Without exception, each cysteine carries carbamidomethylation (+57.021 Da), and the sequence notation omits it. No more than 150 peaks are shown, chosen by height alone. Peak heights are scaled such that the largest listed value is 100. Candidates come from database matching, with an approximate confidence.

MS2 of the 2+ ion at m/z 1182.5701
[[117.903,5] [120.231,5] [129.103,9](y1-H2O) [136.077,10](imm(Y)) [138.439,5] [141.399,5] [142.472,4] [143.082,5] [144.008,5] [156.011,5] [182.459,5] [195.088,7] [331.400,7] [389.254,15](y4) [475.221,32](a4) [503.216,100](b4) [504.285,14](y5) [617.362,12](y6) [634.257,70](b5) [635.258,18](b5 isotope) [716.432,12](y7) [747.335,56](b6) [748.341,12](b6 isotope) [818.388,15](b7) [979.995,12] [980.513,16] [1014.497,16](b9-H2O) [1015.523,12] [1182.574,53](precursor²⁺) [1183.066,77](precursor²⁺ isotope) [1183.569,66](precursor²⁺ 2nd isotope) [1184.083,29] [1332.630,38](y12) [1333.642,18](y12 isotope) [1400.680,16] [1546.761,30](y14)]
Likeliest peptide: (pyro)-QDYLMLATLDENEEVIDGGKK (fairly high)
Calculated mass: 2363.1203 Da
Precursor error: +2.3 ppm
Explained intensity: 83%
From protein: CCAAT/enhancer-binding protein zeta (CEBPZ, Q03701)
Position in protein: 53-73
Organism: Homo sapiens
Residues the ladder does not order: Q1-L4, T8-L9, D10-E14, G18-K21

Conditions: The sample comes from Homo sapiens. Proteins were proteolysed with trypsin. MS2 fragmentation method: HCD.